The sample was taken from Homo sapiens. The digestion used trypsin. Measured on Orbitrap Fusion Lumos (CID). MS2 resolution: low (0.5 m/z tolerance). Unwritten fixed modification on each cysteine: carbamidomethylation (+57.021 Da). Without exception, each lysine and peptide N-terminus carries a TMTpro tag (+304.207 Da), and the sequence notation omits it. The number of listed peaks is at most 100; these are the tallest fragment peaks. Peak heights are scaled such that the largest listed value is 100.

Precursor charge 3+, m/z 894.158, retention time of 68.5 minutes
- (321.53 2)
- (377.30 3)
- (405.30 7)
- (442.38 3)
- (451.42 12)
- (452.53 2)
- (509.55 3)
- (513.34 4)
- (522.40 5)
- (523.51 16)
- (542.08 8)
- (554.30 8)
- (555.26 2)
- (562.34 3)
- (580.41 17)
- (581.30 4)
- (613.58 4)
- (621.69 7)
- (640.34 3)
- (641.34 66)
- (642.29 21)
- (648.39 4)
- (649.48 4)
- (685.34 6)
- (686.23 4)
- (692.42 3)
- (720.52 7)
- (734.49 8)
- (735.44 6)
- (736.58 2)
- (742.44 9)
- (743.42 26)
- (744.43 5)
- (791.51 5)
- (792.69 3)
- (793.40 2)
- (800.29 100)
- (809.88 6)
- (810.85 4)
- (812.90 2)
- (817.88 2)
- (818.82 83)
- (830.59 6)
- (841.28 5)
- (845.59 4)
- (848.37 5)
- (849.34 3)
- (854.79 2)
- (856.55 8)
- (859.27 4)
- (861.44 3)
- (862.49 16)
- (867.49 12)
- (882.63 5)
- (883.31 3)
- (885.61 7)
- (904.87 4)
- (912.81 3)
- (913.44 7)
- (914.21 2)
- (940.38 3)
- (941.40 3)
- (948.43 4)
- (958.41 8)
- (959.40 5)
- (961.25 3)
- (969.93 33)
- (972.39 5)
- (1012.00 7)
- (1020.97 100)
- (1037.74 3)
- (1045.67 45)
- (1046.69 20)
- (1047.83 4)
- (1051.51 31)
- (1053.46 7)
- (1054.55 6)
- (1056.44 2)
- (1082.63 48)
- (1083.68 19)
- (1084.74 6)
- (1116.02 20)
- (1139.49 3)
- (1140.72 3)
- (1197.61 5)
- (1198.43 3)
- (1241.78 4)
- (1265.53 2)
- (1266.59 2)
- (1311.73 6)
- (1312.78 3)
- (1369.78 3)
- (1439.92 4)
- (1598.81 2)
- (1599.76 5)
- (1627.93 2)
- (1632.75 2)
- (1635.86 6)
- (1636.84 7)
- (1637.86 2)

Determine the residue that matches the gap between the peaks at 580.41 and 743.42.
It works out to 163.01, which fits tyrosine (Y) (residue mass 163.06).

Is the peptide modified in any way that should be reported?
Modifications to report: none.

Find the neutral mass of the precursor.
The value is 2679.452 Da, the product of (m/z − 1.00728) and 3.

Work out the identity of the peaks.
| m/z | ion |
|---|---|
| 1020.97 | y15 2+ |
| 800.29 | b12 2+ |
| 818.82 | y11 2+ |
| 641.34 | b3 |
| 1082.63 | y6 |
| 1045.67 | b7 |
| 969.93 | b15 2+ |
| 1051.51 | b16 2+ |
| 743.42 | y3 |
| 642.29 | b3 M+1 |
| 1046.69 | b7 M+1 |
| 1116.02 | b17 2+ |
| 1083.68 | y6 M+1 |
| 580.41 | y2 |
| 523.51 | b7 2+ |
| 451.42 | y1 |
| 742.44 | b11 2+ |
| 856.55 | y4 |
| 1636.84 | y11 M+1 |
| 1635.86 | y11 |
| 1311.73 | y8 |
| 744.43 | y3 M+1 |
| 1197.61 | y7 |
| 513.34 | b2 |
| 581.30 | y2 M+1 |
| 1241.78 | b9 |
| 442.38 | b1 |
| 1369.78 | b10 |
| 1198.43 | y7 M+1 |
| 562.34 | y2-H2O |
| 1312.78 | y8 M+1 |
| 1598.81 | b12 |
| 452.53 | y1 M+1 |

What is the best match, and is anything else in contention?
HAQPPPIPVQNDPELYEK
Confidence: confident

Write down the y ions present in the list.
y1, y2, y3, y4, y6, y7, y8, y11 and y15.